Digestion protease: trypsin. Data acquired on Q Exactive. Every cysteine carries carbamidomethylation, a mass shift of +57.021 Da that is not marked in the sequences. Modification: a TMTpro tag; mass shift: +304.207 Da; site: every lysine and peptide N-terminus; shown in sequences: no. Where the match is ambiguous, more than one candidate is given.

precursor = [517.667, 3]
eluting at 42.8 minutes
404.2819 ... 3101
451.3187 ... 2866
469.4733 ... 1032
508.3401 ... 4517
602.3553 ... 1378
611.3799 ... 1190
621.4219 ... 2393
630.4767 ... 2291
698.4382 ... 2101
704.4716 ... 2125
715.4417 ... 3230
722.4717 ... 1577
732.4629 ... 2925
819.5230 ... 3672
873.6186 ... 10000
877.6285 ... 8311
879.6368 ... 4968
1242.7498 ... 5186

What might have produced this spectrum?
RTGIPTLGK
Assignment confidence: 99%

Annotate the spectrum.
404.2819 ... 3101 n/a
451.3187 ... 2866 y1
469.4733 ... 1032 n/a
508.3401 ... 4517 y2
602.3553 ... 1378 b3-NH3
611.3799 ... 1190 n/a
621.4219 ... 2393 y3
630.4767 ... 2291 n/a
698.4382 ... 2101 n/a
704.4716 ... 2125 a4
715.4417 ... 3230 b4-NH3
722.4717 ... 1577 y4
732.4629 ... 2925 b4
819.5230 ... 3672 y5
873.6186 ... 10000 n/a
877.6285 ... 8311 n/a
879.6368 ... 4968 n/a
1242.7498 ... 5186 n/a

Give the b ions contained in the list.
b4.

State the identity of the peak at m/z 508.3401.
The peak at m/z 508.3401 belongs to y2, i.e. the last 2 residues (GK), charge 1+.